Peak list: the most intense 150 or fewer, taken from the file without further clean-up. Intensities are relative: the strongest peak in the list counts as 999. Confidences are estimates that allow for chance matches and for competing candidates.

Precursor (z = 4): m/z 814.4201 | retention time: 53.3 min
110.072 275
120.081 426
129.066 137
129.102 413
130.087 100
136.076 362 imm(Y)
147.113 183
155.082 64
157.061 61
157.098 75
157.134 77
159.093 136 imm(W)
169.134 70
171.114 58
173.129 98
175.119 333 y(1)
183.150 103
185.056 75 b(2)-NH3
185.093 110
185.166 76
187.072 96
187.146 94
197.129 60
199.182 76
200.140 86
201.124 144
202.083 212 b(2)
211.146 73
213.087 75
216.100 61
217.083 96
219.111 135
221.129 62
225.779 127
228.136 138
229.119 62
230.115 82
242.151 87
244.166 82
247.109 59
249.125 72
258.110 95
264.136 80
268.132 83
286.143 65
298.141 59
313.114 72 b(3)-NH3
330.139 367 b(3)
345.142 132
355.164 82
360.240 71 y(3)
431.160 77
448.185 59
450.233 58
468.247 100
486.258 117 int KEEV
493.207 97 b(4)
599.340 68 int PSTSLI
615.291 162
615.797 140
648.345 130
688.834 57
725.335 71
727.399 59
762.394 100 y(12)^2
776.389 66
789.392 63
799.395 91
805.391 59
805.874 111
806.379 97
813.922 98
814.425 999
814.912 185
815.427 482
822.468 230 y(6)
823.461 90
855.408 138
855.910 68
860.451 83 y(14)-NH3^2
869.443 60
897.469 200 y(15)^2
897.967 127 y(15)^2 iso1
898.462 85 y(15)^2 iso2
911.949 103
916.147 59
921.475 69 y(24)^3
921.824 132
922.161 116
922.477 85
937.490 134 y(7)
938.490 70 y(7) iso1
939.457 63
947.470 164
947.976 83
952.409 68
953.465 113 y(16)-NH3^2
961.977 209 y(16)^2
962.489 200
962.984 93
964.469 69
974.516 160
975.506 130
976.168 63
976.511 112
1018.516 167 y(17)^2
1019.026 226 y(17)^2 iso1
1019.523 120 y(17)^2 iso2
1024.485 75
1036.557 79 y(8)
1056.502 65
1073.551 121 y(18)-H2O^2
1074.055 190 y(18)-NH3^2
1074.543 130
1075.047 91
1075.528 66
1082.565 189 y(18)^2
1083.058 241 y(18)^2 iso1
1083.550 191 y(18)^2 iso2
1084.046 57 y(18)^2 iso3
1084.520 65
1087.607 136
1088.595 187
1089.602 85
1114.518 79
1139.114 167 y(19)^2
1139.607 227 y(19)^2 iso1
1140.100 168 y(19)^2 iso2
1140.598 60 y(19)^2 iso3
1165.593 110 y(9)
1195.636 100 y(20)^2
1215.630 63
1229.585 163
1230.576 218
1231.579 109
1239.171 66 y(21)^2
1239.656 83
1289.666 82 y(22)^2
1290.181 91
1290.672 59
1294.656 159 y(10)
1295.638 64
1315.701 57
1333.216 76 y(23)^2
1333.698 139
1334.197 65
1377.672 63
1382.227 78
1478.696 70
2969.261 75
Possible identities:
  SNQYPSTSLIQIEGVNTKEEVDWYLGKR (prob. 90%)
Chemical formula: C144H224N38O48; Monoisotopic mass: 3253.6255 Da; Precursor mass error: +7.9 ppm; Bond coverage: 20 of 27; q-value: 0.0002

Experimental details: For digestion, trypsin was used. Fragmentation mode: HCD.